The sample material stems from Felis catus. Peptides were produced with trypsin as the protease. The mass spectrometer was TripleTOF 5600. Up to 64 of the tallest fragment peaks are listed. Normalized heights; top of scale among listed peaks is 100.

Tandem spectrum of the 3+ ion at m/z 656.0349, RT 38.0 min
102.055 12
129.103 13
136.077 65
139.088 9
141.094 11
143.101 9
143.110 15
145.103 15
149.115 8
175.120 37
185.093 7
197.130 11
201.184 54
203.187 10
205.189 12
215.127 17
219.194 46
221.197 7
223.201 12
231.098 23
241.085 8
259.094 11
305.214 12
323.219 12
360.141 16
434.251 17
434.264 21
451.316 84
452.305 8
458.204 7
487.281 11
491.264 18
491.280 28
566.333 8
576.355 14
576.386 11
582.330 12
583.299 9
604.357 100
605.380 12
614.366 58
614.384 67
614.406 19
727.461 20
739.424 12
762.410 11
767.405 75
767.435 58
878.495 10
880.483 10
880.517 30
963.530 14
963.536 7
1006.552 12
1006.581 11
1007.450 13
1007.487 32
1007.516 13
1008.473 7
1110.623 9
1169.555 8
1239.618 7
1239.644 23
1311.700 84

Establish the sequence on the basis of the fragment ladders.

The neutral mass is 1965.083 Da for the 3+ precursor at m/z 656.0349.

Reading the y ions from the C-terminus, with water plus a proton (19.018) as the start:
y1 451.316: +432.298 = K(+304.21)
y2 614.384: +163.068 = Y
y3 727.461: +113.077 = L/I
Going from the last y ion to the whole peptide (MH+): 1238.63 = a gap, left open

b fragments, read from the N-terminus, starting with one proton (1.007):
b1 434.251: +433.244 = E with the terminal +304.21
b2 491.280: +57.029 = G
b3 604.357: +113.077 = L/I
b4 767.435: +163.078 = Y
b5 880.517: +113.082 = L/I
b(n) 1239.644: +359.127 = a gap, left open
From the end of the b ladder to the whole peptide (MH+, less water): 708.44 = a gap, left open

So far the sequence reads [iTRAQ8plex]-EGLYL{359.127}LYK[iTRAQ8plex], with masses in place of the unread parts. Leu and Ile weigh the same, so both are written L.

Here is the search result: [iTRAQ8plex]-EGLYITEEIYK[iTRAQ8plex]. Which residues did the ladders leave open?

Gap 359.127 -> TEE (359.133)
Calculated mass 1965.092 Da; observed 1965.083 Da.

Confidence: very high
Peak annotations: immonium E (102.06), immonium Y (136.08), intact tag (305.21), int. TEE (360.14), b1 (434.25), y1 (451.32), b2 (491.28), a3 (576.36), b3 (604.36), y2 (614.38), y3 (727.46), b4 (767.44), b5 (880.52), b6-H2O (963.54), b8 (1239.64)